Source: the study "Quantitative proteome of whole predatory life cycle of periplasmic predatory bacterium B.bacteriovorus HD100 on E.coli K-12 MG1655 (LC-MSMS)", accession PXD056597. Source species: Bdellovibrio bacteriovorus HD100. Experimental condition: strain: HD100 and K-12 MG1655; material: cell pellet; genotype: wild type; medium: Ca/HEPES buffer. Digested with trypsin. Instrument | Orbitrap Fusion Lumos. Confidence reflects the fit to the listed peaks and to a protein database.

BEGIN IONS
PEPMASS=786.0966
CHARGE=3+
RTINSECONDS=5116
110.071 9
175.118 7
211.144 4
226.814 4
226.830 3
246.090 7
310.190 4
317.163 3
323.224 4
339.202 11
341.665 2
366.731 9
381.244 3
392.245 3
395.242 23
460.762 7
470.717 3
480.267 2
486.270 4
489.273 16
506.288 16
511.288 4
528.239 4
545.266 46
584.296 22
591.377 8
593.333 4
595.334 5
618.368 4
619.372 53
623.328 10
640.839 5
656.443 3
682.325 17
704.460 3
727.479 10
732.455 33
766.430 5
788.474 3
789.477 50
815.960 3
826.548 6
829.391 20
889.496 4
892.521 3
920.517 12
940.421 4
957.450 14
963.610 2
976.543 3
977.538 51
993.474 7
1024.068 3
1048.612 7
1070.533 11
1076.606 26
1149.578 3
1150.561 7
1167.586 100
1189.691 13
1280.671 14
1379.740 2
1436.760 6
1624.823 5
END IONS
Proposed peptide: [+304.2071]-SNLIGMGVLPLQFHPGTDR
Conf.: 99%
Alternative assignments: none
Modifications: a TMTpro tag on the N-terminus
Monoisotopic mass: 2355.2694 Da
Mass error: -0.6 ppm
Matched intensity: 81%
Cleavages seen: 15 of 18
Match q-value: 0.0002
Protein: Aconitate hydratase (acnA, Q6MIH9)
Observed mass: 2355.268 Da
Order not shown by the fragments: P15-D18
Peak labels: 110.07 = imm(H) | 175.12 = y1 | 211.14 = int(LP) | 246.09 = int(GMG) | 339.20 = int(PLQ) | 341.67 = y6^2 | 392.25 = b1 | 470.72 = y8-NH3^2 | 486.27 = int(PLQF) | 506.29 = b2 | 528.24 = y5-NH3 | 545.27 = y5 | 584.30 = y10^2 | 591.38 = a3 | 619.37 = b3 | 623.33 = int(PLQFH) | 640.84 = y11^2 | 682.33 = y6 | 704.46 = a4 | 732.46 = b4 | 789.48 = b5 | 829.39 = y7 | 892.52 = a6 | 920.52 = b6 | 940.42 = y8-NH3 | 957.45 = y8 | 977.54 = b7 | 1048.61 = a8 | 1070.53 = y9 | 1076.61 = b8 | 1149.58 = y10-H2O | 1150.56 = y10-NH3 | 1167.59 = y10 | 1189.69 = b9 | 1280.67 = y11 | 1379.74 = y12 | 1436.76 = y13 | 1624.82 = y15